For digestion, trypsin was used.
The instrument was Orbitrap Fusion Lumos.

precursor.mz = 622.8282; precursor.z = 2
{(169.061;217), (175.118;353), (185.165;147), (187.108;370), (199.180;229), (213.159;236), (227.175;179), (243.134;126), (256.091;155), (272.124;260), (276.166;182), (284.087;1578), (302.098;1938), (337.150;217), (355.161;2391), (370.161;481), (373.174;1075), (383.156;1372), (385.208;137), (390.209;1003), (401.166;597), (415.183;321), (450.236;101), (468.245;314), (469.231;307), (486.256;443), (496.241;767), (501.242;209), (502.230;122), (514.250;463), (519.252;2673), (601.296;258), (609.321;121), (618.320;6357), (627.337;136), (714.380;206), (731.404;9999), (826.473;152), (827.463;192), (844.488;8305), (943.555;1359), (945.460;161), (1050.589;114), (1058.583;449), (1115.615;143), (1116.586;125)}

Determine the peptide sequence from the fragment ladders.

Precursor (2+) at m/z 622.8282: neutral mass 1243.642 Da.

y series read C-terminus first; origin at water plus a proton (19.018):
y1 175.118: +156.100 = R
y2 276.166: +101.048 = T
y3 390.209: +114.043 = N
y4 519.252: +129.043 = E
y5 618.320: +99.068 = V
y6 731.404: +113.084 = L/I
y7 844.488: +113.084 = L/I
y8 943.555: +99.067 = V
y9 1058.583: +115.028 = D
Last y ion to whole peptide (MH+): 186.07 = a gap that fits W, or A + D, or E + G (order open)

b ladder, read from the N-terminal end, beginning with a proton (1.007):
b(n) 302.098: +301.091 = a gap that fits D + W (order open)
b(n) 401.166: +99.068 = V
b(n) 514.250: +113.084 = L/I
b(n) 627.337: +113.087 = L/I

So far the sequence reads {186.07}DVLLVENTR, with masses in place of the unread parts. Each L may be isoleucine.

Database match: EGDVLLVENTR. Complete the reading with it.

- EG: calculated 186.064, observed 186.07
Calculated mass 1243.641 Da; observed 1243.642 Da.

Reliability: confident
Assignments: b2-H2O (169.061), y1 (175.118), int VL-CO (185.165), int LL-CO (199.180), int VL (213.159), int LL (227.175), int GDV (272.124), y2 (276.166), b3-H2O (284.087), b3 (302.098), a4 (373.174), b4-H2O (383.156), int GDVL (385.208), y3 (390.209), b4 (401.166), a5 (486.256), b5-H2O (496.241), y4-H2O (501.242), y4-NH3 (502.230), b5 (514.250), y4 (519.252), y5-NH3 (601.296), b6-H2O (609.321), y5 (618.320), b6 (627.337), y6-NH3 (714.380), y6 (731.404), y7-H2O (826.473), y7-NH3 (827.463), y7 (844.488), y8 (943.555), y9 (1058.583)